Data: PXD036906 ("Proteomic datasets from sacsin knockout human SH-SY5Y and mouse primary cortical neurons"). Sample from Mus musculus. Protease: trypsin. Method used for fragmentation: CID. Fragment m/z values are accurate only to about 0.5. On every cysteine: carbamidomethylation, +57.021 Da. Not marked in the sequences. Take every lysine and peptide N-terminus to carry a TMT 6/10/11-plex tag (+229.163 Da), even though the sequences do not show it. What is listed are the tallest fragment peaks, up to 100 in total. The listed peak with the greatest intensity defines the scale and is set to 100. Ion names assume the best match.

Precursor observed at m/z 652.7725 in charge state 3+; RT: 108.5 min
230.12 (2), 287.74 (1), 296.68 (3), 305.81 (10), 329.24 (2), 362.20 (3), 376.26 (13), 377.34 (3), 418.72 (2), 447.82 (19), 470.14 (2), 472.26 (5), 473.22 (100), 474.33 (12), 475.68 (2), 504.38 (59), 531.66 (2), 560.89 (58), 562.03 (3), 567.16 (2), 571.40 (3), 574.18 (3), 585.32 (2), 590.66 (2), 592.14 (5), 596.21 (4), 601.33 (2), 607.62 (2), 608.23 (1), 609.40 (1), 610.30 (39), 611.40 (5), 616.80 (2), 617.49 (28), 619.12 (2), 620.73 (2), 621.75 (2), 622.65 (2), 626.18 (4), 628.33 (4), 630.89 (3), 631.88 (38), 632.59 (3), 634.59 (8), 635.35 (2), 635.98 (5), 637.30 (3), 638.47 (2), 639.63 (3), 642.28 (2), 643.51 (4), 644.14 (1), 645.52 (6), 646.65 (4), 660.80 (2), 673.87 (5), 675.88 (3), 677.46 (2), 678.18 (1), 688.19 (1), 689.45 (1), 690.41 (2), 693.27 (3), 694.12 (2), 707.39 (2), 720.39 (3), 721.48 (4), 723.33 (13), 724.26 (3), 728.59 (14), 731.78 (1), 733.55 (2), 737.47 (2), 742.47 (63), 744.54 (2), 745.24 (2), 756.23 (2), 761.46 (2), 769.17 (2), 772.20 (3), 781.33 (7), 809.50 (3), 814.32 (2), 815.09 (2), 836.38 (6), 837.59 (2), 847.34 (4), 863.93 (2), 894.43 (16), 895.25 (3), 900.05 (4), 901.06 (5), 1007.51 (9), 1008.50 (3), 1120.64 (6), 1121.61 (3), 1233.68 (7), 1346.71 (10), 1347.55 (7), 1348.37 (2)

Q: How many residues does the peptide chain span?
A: A total of 13 residues.

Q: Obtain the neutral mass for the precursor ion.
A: 1955.296 Da; that is (m/z − 1.00728) times 3.

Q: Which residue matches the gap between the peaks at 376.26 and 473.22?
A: That is a gap of 96.96, so it matches proline (P) (residue mass 97.05).

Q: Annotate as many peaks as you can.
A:
ion	m/z
y1	376.26
y2	473.22
y3	610.30
y3^2	305.81
y4	723.33
y4^2	362.20
y5	836.38
y10^2	693.27
y12^2	814.32
b5	781.33
b6	894.43
b6^2	447.82
b7	1007.51
b7^2	504.38
b8	1120.64
b8^2	560.89
b9	1233.68
b9^2	617.49
b10	1346.71
b10^2	673.87
b11^2	742.47
y1 iso1	377.34
y2 iso1	474.33
y3 iso1	611.40
y4 iso1	724.26
b6 iso1	895.25
b7 iso1	1008.50
b8 iso1	1121.61
b10 iso1	1347.55

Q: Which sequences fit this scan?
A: VLEPLLLLLLHPK, 99%